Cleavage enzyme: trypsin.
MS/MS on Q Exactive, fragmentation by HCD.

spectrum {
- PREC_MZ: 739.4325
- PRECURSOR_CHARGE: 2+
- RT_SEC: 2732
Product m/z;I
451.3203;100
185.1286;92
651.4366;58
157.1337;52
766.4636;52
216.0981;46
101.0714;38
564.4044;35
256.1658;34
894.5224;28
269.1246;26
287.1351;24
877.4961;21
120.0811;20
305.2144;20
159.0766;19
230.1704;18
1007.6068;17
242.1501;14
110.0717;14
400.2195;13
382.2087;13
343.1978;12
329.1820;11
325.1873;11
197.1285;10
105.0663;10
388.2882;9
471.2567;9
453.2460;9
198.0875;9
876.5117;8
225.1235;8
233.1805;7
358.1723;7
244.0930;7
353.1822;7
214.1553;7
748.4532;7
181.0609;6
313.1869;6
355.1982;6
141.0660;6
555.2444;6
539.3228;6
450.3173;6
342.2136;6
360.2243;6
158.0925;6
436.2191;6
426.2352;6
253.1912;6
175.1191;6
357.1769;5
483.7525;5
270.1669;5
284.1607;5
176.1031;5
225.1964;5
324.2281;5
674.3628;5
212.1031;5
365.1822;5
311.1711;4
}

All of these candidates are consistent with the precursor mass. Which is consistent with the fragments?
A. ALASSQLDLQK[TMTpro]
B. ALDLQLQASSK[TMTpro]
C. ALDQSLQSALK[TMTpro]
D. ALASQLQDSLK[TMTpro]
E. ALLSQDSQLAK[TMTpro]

Best fit: D
Matching b and y ions: 4 for A, 2 for B, 3 for C, 10 for D and 2 for E.

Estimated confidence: 99%
Annotated peaks:
ion	m/z
y1	451.3203
b2	185.1286
y3	651.4366
a2	157.1337
y4	766.4636
int(SQ)	216.0981
imm(Q)	101.0714
y2	564.4044
b3	256.1658
y5	894.5224
int(ASQ-H2O)	269.1246
int(ASQ)	287.1351
y5-NH3	877.4961
cleaved tag	305.2144
int(AS)	159.0766
y6	1007.6068
int(QL)	242.1501
int(LASQ)	400.2195
b4	343.1978
int(SQL)	329.1820
b4-H2O	325.1873
b5	471.2567
b5-H2O	453.2460
int(SQ-H2O)	198.0875
y5-H2O	876.5117
int(QD)	244.0930
int(QL-CO)	214.1553
y4-H2O	748.4532
int(AS-H2O)	141.0660
int(LQD)	357.1769
int(SQL-H2O)	311.1711